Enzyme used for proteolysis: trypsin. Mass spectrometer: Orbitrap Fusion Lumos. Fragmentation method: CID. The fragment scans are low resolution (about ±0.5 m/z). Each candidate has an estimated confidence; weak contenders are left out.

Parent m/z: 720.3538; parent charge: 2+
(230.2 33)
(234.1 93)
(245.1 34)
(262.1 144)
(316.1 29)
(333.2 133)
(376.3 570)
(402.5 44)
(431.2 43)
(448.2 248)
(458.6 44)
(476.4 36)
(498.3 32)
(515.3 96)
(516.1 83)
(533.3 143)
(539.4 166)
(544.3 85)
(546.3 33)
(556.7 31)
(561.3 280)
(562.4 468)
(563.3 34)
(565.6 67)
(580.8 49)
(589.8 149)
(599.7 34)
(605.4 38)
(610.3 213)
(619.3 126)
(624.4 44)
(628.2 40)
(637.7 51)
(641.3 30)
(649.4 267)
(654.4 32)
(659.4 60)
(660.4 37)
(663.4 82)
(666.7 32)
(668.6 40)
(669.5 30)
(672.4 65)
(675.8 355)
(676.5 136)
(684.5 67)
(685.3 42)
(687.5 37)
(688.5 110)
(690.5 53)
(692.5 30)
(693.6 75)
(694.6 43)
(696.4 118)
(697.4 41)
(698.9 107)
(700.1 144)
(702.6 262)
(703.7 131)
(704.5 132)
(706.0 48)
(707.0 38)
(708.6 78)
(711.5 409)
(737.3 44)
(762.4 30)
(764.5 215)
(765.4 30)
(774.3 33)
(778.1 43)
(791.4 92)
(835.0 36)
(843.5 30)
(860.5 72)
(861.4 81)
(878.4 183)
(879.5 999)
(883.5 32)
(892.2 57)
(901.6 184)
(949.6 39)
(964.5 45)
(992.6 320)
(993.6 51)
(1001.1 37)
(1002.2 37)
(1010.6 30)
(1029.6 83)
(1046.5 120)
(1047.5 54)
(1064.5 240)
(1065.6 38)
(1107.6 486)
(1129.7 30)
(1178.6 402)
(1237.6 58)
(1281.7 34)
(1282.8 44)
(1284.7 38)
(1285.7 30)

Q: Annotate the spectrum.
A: a2 (234.1); b2-NH3 (245.1); b2 (262.1); b3-NH3 (316.1); b3 (333.2); y1 (376.3); b4-NH3 (431.2); b4 (448.2); b5-NH3 (544.3); b5 (561.3); y2 (562.4); y2 isotope (563.3); y8^2 (589.8); y3 (649.4); b6-NH3 (659.4); y9^2 (663.4); b6 (676.5); precursor-H2O^2 (711.5); y4 (764.5); y4 isotope (765.4); b7-NH3 (774.3); b7 (791.4); b8-H2O (860.5); b8-NH3 (861.4); b8 (878.4); y5 (879.5); y6 (992.6); y6 isotope (993.6); b9-H2O (1046.5); b9 (1064.5); b9 isotope (1065.6); y7 (1107.6); y8 (1178.6)

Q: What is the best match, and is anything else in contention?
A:
1) NFADIDDSWK[TMT6plex] | 99%

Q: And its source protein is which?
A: Alpha-galactosidase A (GLA, P06280), residues 228 to 237.

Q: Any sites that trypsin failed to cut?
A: Missed cleavages: none.

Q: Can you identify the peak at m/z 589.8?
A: That peak, m/z 589.8, is y8^2: the last 8 residues (ADIDDSWK), charge 2+.